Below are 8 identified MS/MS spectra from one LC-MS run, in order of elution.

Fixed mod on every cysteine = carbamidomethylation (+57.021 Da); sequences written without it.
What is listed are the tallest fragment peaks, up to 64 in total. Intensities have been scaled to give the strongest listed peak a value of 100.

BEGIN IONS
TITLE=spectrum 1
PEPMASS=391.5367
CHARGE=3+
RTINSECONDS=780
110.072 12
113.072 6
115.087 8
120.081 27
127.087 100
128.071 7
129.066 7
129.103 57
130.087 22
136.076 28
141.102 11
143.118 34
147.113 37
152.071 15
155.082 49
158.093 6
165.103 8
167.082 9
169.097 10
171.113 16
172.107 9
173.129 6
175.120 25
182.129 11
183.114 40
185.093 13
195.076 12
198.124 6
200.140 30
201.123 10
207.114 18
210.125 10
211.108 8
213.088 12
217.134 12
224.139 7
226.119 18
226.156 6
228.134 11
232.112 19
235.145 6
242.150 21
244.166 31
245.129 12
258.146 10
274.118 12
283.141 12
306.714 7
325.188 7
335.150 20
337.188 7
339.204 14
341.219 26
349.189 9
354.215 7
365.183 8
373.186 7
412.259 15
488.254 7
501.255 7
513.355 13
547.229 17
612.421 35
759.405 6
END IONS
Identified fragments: y(1)-H2O = 129.103; y(1)-NH3 = 130.087; y(1) = 147.113; b(2)-H2O = 224.139; y(2)-H2O = 226.156; b(2) = 242.150; y(2) = 244.166
Peptide candidates:
* QIASNSPGSSPK (prob. 90%)

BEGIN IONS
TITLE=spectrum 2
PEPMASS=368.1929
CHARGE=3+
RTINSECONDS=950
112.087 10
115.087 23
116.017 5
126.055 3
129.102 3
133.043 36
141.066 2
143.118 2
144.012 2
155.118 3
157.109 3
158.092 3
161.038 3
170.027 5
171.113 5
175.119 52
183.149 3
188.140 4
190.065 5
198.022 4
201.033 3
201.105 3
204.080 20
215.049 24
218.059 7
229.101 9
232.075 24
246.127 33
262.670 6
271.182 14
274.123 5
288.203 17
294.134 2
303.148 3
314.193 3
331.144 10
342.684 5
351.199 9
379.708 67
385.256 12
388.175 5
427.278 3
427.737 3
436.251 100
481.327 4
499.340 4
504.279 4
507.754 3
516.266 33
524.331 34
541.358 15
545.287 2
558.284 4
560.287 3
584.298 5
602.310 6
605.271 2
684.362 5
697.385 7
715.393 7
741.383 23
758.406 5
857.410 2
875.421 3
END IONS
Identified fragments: imm(R-NH3) = 112.087; imm(C(cam)) = 133.043; int LG-CO = 143.118; y(1)-H2O = 157.109; y(1)-NH3 = 158.092; int LG = 171.113; y(1) = 175.119; int GC-CO = 190.065; a(2) = 204.080; int GC = 218.059; b(2) = 232.075; int CL-CO = 246.127; y(4)-NH3^2 = 262.670; y(4)^2 = 271.182; int CL = 274.123; y(2)-NH3 = 314.193; int CLG = 331.144; y(5)-NH3^2 = 342.684; y(5)^2 = 351.199; y(6)^2 = 379.708; y(3)-NH3 = 427.278; y(7)-NH3^2 = 427.737; y(7)^2 = 436.251; y(8)-NH3^2 = 507.754; y(8)^2 = 516.266; y(4)-NH3 = 524.331; y(4) = 541.358; y(5)-NH3 = 684.362; y(6)-NH3 = 741.383; y(6) = 758.406
Peptide candidates:
* ACLGCPLRR (prob. 99%)

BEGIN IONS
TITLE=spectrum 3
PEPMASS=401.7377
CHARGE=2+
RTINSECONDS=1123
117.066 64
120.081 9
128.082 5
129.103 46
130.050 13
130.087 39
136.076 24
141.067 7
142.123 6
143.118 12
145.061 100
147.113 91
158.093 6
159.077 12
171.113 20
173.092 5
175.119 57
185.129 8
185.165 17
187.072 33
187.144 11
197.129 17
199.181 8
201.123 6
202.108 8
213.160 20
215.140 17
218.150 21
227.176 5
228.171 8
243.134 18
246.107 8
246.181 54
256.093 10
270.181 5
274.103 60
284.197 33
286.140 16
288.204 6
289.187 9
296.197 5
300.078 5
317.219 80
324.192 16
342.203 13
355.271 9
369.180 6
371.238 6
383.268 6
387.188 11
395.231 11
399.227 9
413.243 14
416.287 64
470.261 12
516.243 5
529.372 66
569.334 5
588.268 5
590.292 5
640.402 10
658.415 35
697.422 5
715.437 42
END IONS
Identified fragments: a(2) = 117.066; y(1)-H2O = 129.103; y(1)-NH3 = 130.087; int VA-CO = 143.118; b(2) = 145.061; y(1) = 147.113; int GE-CO = 159.077; int VA = 171.113; int LV-CO = 185.165; int GE = 187.072; int LV = 213.160; int EL-CO = 215.140; y(2)-H2O = 228.171; int EL = 243.134; a(3) = 246.107; y(2) = 246.181; b(3)-H2O = 256.093; int VAV = 270.181; b(3) = 274.103; int LVA = 284.197; y(3) = 317.219; int ELV-H2O = 324.192; int ELV = 342.203; b(4)-H2O = 369.180; int LVAV = 383.268; b(4) = 387.188; int GELV = 399.227; int ELVA = 413.243; y(4) = 416.287; y(5) = 529.372; y(6)-H2O = 640.402; y(6) = 658.415; y(7)-H2O = 697.422; y(7) = 715.437
Peptide candidates:
* SGELVAVK (prob. 99%)

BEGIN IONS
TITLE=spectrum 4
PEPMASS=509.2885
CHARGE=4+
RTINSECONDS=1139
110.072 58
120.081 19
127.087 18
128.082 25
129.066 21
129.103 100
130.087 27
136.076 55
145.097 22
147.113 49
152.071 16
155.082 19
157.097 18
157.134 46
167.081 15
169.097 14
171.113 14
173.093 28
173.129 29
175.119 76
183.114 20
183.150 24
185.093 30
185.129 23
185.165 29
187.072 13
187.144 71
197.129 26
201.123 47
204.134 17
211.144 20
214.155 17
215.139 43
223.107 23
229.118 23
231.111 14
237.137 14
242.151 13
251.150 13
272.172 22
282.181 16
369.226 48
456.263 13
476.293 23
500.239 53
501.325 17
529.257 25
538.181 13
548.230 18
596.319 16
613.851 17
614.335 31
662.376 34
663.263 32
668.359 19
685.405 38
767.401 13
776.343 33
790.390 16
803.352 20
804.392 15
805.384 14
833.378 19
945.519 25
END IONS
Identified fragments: y(1)-H2O = 129.103; y(1)-NH3 = 130.087; imm(Y) = 136.076; y(1) = 147.113; b(2)-NH3 = 183.114; y(4)-H2O^2 = 242.151; int PIA = 282.181; b(5) = 456.263; b(7)-H2O = 596.319; y(11)^2 = 613.851; b(7) = 614.335; y(12)^2 = 662.376; y(6) = 685.405; b(16)^2 = 767.401; y(8) = 945.519
Peptide candidates:
* AKGAQASPPPIAPYPSPTRK (prob. 90%)

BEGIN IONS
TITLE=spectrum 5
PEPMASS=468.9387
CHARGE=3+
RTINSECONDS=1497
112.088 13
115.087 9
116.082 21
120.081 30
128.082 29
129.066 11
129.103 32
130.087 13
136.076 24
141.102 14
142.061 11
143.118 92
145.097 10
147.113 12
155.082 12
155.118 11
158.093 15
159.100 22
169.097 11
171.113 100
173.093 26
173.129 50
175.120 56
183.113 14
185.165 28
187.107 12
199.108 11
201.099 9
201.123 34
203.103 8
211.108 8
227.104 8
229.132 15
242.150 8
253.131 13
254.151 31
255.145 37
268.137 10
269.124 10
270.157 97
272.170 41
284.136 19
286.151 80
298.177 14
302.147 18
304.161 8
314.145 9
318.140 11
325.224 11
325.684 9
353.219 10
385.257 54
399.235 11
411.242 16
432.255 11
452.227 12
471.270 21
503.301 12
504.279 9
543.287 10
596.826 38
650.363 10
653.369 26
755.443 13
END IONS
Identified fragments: imm(R-NH3) = 112.088; imm(F) = 120.081; y(1)-NH3 = 158.093; y(1) = 175.120; a(2) = 185.165; y(2)-H2O = 286.151; y(2) = 304.161; y(5)^2 = 325.684; y(3) = 432.255; y(4) = 503.301; y(10)^2 = 596.826; y(5) = 650.363; y(11)^2 = 653.369; b(7) = 755.443
Peptide candidates:
* VISRLADFAKER (prob. 99%)

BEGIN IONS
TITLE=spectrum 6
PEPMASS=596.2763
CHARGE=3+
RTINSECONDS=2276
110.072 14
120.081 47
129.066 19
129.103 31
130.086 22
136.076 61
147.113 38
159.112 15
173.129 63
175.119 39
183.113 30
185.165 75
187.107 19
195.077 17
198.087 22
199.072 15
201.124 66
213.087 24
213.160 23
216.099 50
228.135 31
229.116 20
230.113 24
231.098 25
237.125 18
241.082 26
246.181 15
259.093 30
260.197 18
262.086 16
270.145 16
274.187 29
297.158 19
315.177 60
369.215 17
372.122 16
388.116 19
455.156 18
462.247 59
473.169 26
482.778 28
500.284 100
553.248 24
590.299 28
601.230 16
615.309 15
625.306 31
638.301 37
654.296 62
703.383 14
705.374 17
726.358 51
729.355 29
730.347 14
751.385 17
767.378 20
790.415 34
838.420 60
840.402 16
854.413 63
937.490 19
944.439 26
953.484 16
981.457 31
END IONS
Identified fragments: y(1)-H2O = 129.103; y(1)-NH3 = 130.086; y(1) = 147.113; a(2) = 231.098; b(2)-H2O = 241.082; y(2) = 246.181; b(2) = 259.093; b(3)-H2O = 372.122; b(4)-H2O = 473.169; y(4) = 553.248; y(5)-CH4SO = 590.299; b(5)-H2O = 601.230; y(5) = 654.296; y(6)-CH4SO = 703.383; y(6) = 767.378; y(7)-CH4SO = 790.415; y(7) = 854.413; y(8) = 953.484
Peptide candidates:
* EEMTQSQVSITCM[Oxidation]VK (prob. 99%)

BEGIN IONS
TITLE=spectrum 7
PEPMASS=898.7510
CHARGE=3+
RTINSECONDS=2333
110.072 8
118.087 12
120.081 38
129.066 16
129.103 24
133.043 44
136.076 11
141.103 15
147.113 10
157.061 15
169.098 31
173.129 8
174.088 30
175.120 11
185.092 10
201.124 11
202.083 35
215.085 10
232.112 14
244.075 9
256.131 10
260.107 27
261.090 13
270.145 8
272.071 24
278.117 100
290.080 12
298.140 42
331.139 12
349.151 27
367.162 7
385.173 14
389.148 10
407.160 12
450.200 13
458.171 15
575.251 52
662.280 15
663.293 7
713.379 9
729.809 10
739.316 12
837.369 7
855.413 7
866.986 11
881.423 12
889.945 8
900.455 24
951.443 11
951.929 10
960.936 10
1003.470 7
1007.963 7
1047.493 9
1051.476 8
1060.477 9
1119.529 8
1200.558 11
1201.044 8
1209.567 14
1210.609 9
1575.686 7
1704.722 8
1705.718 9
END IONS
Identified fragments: imm(H) = 110.072; y(1) = 118.087; imm(F) = 120.081; imm(C(cam)) = 133.043; int PA-CO = 141.103; int PA = 169.098; int VT-CO = 173.129; a(2) = 174.088; int SP = 185.092; int VT = 201.124; b(2) = 202.083; int SPA = 256.131; y(2)-H2O = 260.107; int EC-H2O = 272.071; y(2) = 278.117; int EC = 290.080; int PAE = 298.140; b(3)-H2O = 331.139; b(3) = 349.151; int SPAE = 385.173; y(3)-H2O = 389.148; y(3) = 407.160; b(4) = 450.200; int PAEC = 458.171; y(5) = 575.251; y(6) = 662.280; b(13)-H2O^2 = 729.809; b(7) = 837.369; b(17)-H2O^2 = 951.443; b(17)-NH3^2 = 951.929; b(18)-H2O^2 = 1007.963; b(19)-H2O^2 = 1051.476; b(19)^2 = 1060.477; y(10) = 1119.529; b(22)-NH3^2 = 1200.558; b(14) = 1575.686; b(15) = 1704.722; b(15) iso1 = 1705.718
Peptide candidates:
* NSFTCQVTHEGNTVEKSLSPAECV (prob. 90%)

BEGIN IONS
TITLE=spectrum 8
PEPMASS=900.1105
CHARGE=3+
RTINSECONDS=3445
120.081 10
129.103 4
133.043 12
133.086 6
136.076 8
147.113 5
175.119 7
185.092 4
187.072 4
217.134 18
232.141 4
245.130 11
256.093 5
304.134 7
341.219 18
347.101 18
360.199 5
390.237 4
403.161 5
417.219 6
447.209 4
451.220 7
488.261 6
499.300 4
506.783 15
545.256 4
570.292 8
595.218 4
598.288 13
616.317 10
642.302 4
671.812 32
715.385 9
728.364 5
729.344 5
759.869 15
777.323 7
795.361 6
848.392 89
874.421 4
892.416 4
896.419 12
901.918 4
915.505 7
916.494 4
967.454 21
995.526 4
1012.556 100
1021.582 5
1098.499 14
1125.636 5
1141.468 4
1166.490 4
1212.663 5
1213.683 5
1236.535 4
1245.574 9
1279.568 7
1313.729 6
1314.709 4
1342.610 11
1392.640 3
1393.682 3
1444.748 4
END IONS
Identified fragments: imm(F) = 120.081; imm(C(cam)) = 133.043; y(1) = 175.119; b(2) = 187.072; y(2) = 232.141; int LVQ = 341.219; b(3) = 347.101; y(3) = 360.199; y(4) = 488.261; y(9)^2 = 506.783; b(5) = 595.218; y(5) = 616.317; y(6) = 715.385; b(7)-H2O = 777.323; y(9)-NH3 = 995.526; y(9) = 1012.556; y(10) = 1125.636; b(10) = 1141.468; y(11) = 1212.663; b(11)-H2O = 1236.535; y(12) = 1313.729; y(13) = 1444.748
Peptide candidates:
* DACFTSLMNTLMTSLP[Oxidation]ALVQQQGR (prob. 99%)

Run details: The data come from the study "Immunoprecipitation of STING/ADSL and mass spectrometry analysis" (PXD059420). The origin of the sample is Homo sapiens. The study looks for proteins that interact with STING under hypoxia in a breast cancer cell line, using anti-Flag immunoprecipitation of Flag-STING followed by gel separation and LC-MS/MS. It also maps phosphorylation of purified ADSL by IKKβ in an in vitro kinase assay. Anti-Flag immunoprecipitation with Flag peptide elution, SDS-PAGE with Coomassie staining, in-gel trypsin digestion (GluC for the kinase assay), LC-MS/MS on an Orbitrap Elite. Sample conditions: strain: BT-549; material: cells; genotype: Flag-STING expression; treatment: anti-Flag immunoprecipitation. Cleaved with trypsin. The peptide ions were fragmented by HCD; the mass spectrometer was LTQ Orbitrap Elite.